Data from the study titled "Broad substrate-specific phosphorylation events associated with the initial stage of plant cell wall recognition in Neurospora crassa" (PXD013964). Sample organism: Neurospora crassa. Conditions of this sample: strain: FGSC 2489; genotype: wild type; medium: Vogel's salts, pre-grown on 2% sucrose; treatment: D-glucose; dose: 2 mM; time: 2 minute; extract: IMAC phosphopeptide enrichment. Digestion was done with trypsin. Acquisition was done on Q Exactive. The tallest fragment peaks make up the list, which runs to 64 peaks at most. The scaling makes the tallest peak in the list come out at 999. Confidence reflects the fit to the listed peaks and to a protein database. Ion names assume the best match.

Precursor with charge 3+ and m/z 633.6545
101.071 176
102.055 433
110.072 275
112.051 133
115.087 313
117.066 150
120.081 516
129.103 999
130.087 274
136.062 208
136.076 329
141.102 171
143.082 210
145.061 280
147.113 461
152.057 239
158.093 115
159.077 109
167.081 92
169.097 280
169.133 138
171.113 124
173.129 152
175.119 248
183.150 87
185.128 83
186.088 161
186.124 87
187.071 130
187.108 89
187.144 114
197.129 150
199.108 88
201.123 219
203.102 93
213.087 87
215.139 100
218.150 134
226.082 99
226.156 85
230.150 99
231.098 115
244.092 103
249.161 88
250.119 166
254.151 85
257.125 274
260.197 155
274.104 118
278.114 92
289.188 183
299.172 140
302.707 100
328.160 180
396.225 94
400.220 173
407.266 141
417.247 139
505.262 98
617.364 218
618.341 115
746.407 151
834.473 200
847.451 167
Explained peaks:
E immonium	102.055
a2+	117.066
F immonium	120.081
y1-H2O+	129.103
y1-NH3+	130.087
Y immonium	136.076
b2+	145.061
y1+	147.113
y2+	260.197
b3+	274.104
y3+	407.266
y12++	618.341
y8+	834.473
Rank 1: SGENYIGDTKGDGVVFLK (90%)
PTMs: none | Molecular formula: C84H131N21O29 | Calculated mass: 1897.9422 Da | Cleavages seen: 7 of 17 | Organism: Neurospora crassa | Observed mass: 1897.942 Da | Order not shown by the fragments: S1-G2, N4-I6, G7-K10, G11-V15